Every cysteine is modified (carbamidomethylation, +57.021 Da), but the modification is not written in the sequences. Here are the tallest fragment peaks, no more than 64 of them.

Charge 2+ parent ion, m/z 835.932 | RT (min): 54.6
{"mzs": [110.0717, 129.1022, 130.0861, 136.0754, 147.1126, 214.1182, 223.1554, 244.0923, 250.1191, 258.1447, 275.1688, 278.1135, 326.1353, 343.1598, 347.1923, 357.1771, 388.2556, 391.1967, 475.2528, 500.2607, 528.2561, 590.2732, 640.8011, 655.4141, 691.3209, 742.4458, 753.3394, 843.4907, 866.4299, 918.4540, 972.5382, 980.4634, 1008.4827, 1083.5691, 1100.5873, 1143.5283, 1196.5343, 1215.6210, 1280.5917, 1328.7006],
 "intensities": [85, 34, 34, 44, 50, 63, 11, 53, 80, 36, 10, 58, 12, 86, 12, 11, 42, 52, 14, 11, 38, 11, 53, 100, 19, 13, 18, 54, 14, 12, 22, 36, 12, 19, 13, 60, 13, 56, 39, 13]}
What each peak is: y1 at 147.1126 | y2 at 275.1688 | y3 at 388.2556 | y6 at 655.4141 | y7 at 742.4458 | y8 at 843.4907 | y9 at 972.5382 | y10 at 1100.5873 | y11 at 1215.6210 | y12 at 1328.7006 | b2 at 214.1182 | b3 at 343.1598 | y1-18 at 129.1022 | y1-17 at 130.0861 | y2-17 at 258.1447 | y10-17 at 1083.5691 | b3-17 at 326.1353 | int. NE at 244.0923 | int. NEL at 357.1771
Proposed peptide: VNELDQETSPGILQK [near certain, 99%]
Chemical formula: C71H119N19O27; Theoretical neutral mass: 1669.8523 Da; Cleavages seen: 11 of 14; From protein: TATA element modulatory factor 1 TATA binding domain-containing protein (LOC101249736, A0A3Q7HSV3); Species: Solanum lycopersicum; Neutral mass: 1669.849 Da; Residues whose order the peaks leave open: V1-N2, P10-I12

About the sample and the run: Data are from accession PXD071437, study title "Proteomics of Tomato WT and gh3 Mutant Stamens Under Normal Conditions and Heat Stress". Origin (species): Solanum lycopersicum. The sample: strain: Micro-Tom; material: stamens from 10 mm floral buds. Peptides were generated by digestion with trypsin. Acquisition instrument: Q Exactive.